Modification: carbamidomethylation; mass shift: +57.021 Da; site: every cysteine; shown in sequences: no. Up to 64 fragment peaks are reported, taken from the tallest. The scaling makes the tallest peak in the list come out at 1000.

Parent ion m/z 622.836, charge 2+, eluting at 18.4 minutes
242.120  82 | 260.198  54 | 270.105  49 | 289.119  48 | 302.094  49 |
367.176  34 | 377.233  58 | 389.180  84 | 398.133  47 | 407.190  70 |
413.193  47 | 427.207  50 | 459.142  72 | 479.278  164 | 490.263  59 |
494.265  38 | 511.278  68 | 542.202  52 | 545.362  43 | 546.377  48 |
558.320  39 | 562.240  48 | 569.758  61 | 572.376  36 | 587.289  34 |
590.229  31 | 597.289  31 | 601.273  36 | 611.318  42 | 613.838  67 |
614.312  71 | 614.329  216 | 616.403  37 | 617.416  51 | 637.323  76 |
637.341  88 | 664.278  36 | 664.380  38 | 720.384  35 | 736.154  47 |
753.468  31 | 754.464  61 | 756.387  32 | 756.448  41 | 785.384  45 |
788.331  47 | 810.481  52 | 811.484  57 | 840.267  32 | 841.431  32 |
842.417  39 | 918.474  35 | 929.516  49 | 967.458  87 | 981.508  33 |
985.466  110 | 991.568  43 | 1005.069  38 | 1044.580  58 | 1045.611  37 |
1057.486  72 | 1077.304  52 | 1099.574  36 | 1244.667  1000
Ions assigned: 260.198 y2 +IK, 545.362 y5 +TLA, 616.403 y6 +A, 753.468 y7 +H, 377.233 y7++, 810.481 y8 +G, 479.278 y9++ +F, 1044.580 y10 +S, 558.320 y11++ +A, 985.466 b10, 270.105 b3-H2O, 967.458 b10-H2O, 613.838 prec-H2O++, 614.329 prec-NH3++, 1244.667 prec, 413.193 int FGHA
Suggested sequence: EASFGHATLAIK, firm, 99%
Mods: none; Theoretical neutral mass: 1243.6561 Da; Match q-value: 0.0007; Order not fixed by the main ion series: T8-A10, I11-K12

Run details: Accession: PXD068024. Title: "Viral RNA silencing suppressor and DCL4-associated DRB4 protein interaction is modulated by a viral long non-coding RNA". The sample under study is from Nicotiana benthamiana. Experimental condition: material: leaf; treatment: TurboID-EYFP-p14 (bait); extract: streptavidin enrichment of biotinylated proteins; dose: 200 µM biotin; time: 40 h post-infiltration plus 6 h biotin; method: timsTOF Pro 2, DDA. The enzyme used for digestion was trypsin.